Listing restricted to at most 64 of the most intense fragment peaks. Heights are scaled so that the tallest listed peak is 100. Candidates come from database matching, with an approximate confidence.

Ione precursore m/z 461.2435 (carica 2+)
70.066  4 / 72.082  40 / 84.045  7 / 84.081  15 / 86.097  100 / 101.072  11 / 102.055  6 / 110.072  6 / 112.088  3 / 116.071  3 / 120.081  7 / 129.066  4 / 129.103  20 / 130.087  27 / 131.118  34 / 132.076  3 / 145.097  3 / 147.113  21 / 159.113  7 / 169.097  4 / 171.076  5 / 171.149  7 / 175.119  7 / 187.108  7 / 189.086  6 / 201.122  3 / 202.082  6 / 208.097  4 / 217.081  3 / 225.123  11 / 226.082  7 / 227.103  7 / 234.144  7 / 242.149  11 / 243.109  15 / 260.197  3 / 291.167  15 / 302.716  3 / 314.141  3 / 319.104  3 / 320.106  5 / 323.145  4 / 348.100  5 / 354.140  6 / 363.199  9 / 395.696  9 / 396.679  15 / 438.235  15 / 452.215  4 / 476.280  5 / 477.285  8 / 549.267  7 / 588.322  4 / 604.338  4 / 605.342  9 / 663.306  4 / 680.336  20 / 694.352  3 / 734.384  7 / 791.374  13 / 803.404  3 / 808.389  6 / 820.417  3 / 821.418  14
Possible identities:
- LQNQFGSK (prob. 99%)
Modifications: none
Theoretical neutral mass: 920.4716 Da
Cleavages seen: 6 of 7
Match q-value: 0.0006
Protein match: Ig-like domain-containing protein (igcm-3, A0A8S4QC16)
Residues: 477-484
Residues the ladder does not order: N3-Q4
Fragment assignments:
147.113	y1+
234.144	y2+
291.167	y3+
438.235	y4+
680.336	y6+
808.389	y7+
242.149	b2+
129.103	y1-H2O+
130.087	y1-NH3+
549.267	y5-NH3+
663.306	y6-NH3+
791.374	y7-NH3+
395.696	y7-H2O++
225.123	b2-NH3+
243.109	internal QN
84.045	immonium Q-NH3
84.081	immonium K-NH3
86.097	immonium L/I
101.072	immonium Q
120.081	immonium F
Probably mixed in: VSEQLSTR, 2+, precursor 460.25. Ions: y1+ 175.119, b2+ 187.108, y3+ 363.199, y4+ 476.280, y5+ 604.338, y7+ 820.417

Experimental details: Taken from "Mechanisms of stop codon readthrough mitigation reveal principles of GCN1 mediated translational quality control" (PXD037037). The study's record names Caenorhabditis elegans and Homo sapiens. The digest was prepared with trypsin. Acquisition details: instrument Q Exactive HF, fragmentation HCD.